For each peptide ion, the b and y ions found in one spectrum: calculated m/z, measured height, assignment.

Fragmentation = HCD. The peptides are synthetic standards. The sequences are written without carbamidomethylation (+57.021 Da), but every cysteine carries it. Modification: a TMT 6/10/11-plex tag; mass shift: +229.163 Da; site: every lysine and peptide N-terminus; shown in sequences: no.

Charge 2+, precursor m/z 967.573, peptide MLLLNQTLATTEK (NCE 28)
361.211 53 b1
376.276 71 y1
474.295 80 b2
505.318 22 y2
587.379 100 b3
606.366 34 y3
700.463 79 b4
707.414 49 y4
778.451 57 y5
814.506 38 b5
891.535 32 y6
942.564 38 b6
992.583 51 y7
1043.612 32 b7
1120.641 27 y8
1156.696 27 b8
1227.733 26 b9
1234.684 63 y9
1328.781 14 b10
1347.768 52 y10
1460.852 23 y11
1558.871 8 b12
1573.936 18 y12

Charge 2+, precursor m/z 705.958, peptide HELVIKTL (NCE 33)
367.229 89 b1
496.272 89 b2
589.887 83 b6²⁺
590.407 100 y3
609.356 57 b3
640.411 55 b7²⁺
703.492 68 y4
708.424 71 b4
802.560 44 y5
821.508 39 b5
915.644 52 y6
1044.687 54 y7

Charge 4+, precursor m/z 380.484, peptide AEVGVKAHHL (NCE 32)
132.102 2 y1
239.132 1 y4²⁺
269.161 37 y2
278.843 1 y5³⁺
301.207 32 b1
330.873 1 y7³⁺
406.220 5 y3
417.761 17 y5²⁺
430.250 100 b2
467.295 5 y6²⁺
477.257 3 y4
495.806 28 y7²⁺
521.837 3 b6²⁺
529.318 7 b3
545.340 2 y8²⁺
557.355 1 b7²⁺
586.340 25 b4
625.885 1 b8²⁺

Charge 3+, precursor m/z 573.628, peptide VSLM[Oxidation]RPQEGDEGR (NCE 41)
175.119 32 y1
232.140 70 y2
329.239 24 b1
361.183 100 y3
416.271 36 b2
416.749 2 b5²⁺
444.196 12 y8²⁺
476.210 3 y4
522.247 9 y9²⁺
529.355 36 b3
533.231 29 y5
662.274 19 y6
676.390 2 b4
679.850 5 b10²⁺
744.372 1 b11²⁺
790.333 9 y7
887.385 55 y8

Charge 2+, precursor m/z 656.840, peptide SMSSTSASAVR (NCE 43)
175.119 100 y1
274.187 9 y2
317.202 23 b1
448.243 13 b2
535.275 15 b3
590.326 7 y6
622.307 17 b4
723.354 15 b5
778.405 11 y8
810.386 20 b6
865.437 11 y9
881.424 16 b7
968.456 22 b8
996.478 14 y10
1039.493 8 b9
1138.561 11 b10

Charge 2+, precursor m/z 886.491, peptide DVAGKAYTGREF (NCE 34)
345.197 67 b1
444.266 18 b2
451.230 3 y3
500.813 4 b6²⁺
508.251 9 y4
515.303 13 b3
572.324 3 b4
582.345 6 b7²⁺
600.832 2 y8²⁺
609.299 7 y5
629.343 7 y9²⁺
632.869 5 b8²⁺
661.379 3 b9²⁺
664.862 8 y10²⁺
714.396 100 y11²⁺
739.430 21 b10²⁺
803.951 15 b11²⁺
843.400 8 y7
929.582 6 b5
1000.619 6 b6
1163.682 2 b7
1257.679 12 y9
1328.716 11 y10
1427.784 14 y11

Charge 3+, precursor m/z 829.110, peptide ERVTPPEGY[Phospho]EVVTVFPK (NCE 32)
237.168 6 y2²⁺
310.702 6 y3²⁺
358.219 3 b4²⁺
359.213 1 b1
376.276 21 y1
455.271 2 b6²⁺
473.328 100 y2
515.314 1 b2
519.793 11 b7²⁺
548.303 5 b8²⁺
614.382 2 b3
620.397 49 y3
669.818 7 b9²⁺
715.430 20 b4
719.465 16 y4
734.340 51 b10²⁺
783.874 54 b11²⁺
820.513 33 y5
833.408 33 b12²⁺
883.932 10 b13²⁺
885.949 10 y13²⁺
919.581 13 y6
933.466 4 b14²⁺
1007.000 4 b15²⁺
1018.650 2 y7
1038.578 3 b7
1095.600 1 b8
1447.744 1 y10
1467.672 2 b10
1566.740 2 b11

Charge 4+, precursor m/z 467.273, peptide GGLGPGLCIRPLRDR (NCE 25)
175.119 19 y1
290.146 1 y2
309.195 2 y7³⁺
328.696 1 y5²⁺
344.213 25 b2
362.538 3 y8³⁺
400.233 5 y9³⁺
446.247 15 y3
451.591 90 y11³⁺
457.297 39 b3
470.598 53 y12³⁺
514.319 100 b4
526.315 3 b13³⁺
527.300 1 y14³⁺
543.303 20 y8²⁺
564.657 15 b14³⁺
599.846 10 y9²⁺
605.850 1 b10²⁺
628.356 34 y10²⁺
656.384 2 y5
668.393 33 b6
676.883 17 y11²⁺
705.393 8 y12²⁺
781.477 3 b7